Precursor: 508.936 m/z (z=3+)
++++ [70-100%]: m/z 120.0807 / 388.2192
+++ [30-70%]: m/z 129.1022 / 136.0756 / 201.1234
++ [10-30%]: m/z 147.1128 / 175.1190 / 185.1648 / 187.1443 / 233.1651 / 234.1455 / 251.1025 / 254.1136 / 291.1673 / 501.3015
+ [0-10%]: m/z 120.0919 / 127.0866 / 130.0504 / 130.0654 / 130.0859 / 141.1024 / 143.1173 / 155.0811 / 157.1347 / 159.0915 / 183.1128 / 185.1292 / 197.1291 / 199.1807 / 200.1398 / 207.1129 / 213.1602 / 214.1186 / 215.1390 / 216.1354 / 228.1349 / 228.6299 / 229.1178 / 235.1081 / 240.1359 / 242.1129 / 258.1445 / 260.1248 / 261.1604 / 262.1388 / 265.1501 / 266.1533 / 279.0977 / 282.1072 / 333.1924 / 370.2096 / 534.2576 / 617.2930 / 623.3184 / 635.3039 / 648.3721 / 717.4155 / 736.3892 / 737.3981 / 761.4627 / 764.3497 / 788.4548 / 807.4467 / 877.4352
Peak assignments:
y1: 147.1128
y2: 234.1455
y3: 291.1673
y4: 388.2192
y5: 501.3015
y6: 648.3721
y7: 761.4627
b2: 258.1445
b4: 534.2576
b5: 635.3039
b6: 764.3497
b7: 877.4352
y1-H2O: 129.1022
y1-NH3: 130.0859
y2-H2O: 216.1354
y4-H2O: 370.2096
b2-H2O: 240.1359
b5-H2O: 617.2930
internal PG-CO: 127.0866
internal PG: 155.0811
internal LF-CO: 233.1651
internal PGS: 242.1129
internal LF: 261.1604
imm. F: 120.0807
Ranking:
* KEFETELFIPGSK (0.99)
Calculated monoisotopic mass: 1523.7872 Da | Intensity explained: 53% | Cleavages seen: 10 of 12 | Precursor neutral mass: 1523.786 Da | Order taken from the database: K1-E2, F3-E4

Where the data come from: Cleavage enzyme: trypsin. These are HCD spectra acquired on Q Exactive HF.